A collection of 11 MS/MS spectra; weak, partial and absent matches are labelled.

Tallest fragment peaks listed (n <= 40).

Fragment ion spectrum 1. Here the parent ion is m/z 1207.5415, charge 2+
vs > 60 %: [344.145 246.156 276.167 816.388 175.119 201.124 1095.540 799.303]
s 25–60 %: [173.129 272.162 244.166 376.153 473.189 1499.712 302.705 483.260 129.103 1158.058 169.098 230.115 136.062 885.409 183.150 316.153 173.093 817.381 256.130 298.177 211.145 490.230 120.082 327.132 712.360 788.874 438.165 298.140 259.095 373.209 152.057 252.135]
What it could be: unassigned

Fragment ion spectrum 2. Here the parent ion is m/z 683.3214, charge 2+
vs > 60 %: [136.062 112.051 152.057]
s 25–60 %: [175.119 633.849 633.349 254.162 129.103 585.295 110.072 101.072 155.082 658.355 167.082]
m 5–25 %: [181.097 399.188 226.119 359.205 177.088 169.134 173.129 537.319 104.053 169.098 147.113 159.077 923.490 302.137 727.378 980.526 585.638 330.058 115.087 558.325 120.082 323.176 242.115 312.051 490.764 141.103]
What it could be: unknown

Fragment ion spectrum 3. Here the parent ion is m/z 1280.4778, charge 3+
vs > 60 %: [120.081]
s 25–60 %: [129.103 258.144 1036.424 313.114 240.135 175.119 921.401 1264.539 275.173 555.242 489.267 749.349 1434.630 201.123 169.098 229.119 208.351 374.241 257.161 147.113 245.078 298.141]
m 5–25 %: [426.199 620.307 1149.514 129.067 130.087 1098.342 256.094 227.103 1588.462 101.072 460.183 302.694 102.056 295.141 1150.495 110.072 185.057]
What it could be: unidentified

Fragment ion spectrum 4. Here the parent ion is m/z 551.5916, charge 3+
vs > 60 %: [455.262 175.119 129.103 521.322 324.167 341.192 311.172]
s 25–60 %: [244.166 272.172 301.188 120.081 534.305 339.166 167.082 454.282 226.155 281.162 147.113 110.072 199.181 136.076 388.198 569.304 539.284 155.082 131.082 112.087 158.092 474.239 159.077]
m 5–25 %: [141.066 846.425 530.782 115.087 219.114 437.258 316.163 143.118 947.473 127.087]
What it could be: no confident match

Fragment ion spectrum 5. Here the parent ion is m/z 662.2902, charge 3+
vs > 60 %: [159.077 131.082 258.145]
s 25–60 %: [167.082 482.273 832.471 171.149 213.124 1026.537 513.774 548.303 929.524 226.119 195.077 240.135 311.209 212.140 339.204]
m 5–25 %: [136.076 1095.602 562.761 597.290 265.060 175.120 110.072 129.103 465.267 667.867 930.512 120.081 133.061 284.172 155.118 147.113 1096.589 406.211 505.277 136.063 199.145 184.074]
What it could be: not identified

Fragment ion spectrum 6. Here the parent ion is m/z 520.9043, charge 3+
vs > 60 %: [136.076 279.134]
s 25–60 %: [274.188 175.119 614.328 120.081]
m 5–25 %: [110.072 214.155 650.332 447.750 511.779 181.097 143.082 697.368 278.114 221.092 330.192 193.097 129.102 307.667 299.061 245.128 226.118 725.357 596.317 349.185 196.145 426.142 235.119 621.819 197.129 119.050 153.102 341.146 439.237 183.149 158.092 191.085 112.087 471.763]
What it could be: unassigned

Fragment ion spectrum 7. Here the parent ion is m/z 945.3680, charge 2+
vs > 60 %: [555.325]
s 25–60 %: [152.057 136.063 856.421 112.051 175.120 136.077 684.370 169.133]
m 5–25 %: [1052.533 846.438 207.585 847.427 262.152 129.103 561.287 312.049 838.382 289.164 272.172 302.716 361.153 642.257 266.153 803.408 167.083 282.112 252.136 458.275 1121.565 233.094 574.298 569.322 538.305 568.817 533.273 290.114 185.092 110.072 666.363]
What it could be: {"AGYS(ph)PDS(ph)PVGDEPPVSR": "high, 99%"}
Peak identities:
175.120,y(1) +R
262.152,y(2) +S
458.275,y(4) +PV
555.325,y(5) +P
684.370,y(6) +E
856.421,y(8) +GD
1052.533,y(10) +PV
538.305,y(5)-NH3
666.363,y(6)-H2O
1121.565,y(11)-H3PO4
561.287,y(11)-H3PO4++
361.153,b(4)-H3PO4
136.077,immonium Y

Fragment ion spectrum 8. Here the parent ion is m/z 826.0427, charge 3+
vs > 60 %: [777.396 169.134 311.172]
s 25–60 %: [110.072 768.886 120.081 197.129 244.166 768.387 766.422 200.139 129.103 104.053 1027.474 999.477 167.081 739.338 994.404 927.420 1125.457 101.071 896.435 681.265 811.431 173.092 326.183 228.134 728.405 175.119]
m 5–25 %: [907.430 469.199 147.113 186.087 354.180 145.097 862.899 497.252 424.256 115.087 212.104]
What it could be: no confident match

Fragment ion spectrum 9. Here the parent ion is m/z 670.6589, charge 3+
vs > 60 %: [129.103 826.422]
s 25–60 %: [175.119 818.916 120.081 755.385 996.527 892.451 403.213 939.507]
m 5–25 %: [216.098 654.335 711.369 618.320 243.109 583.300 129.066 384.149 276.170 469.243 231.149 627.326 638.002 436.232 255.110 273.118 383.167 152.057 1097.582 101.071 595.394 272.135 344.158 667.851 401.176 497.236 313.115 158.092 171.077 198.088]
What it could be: no peptide assigned

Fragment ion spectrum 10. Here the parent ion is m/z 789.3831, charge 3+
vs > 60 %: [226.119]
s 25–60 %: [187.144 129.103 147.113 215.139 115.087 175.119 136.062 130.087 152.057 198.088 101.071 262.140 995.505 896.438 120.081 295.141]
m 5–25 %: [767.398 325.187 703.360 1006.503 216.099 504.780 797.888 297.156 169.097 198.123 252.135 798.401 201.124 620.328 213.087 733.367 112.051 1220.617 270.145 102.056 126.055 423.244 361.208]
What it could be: no peptide assigned

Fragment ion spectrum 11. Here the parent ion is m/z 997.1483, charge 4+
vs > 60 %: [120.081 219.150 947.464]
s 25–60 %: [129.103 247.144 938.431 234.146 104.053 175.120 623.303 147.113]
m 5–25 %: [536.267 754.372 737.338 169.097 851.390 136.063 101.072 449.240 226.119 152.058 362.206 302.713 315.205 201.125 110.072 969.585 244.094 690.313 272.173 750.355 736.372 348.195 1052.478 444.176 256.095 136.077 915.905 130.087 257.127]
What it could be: not identified

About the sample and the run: Species sampled: Neurospora crassa. Acquisition instrument: Q Exactive.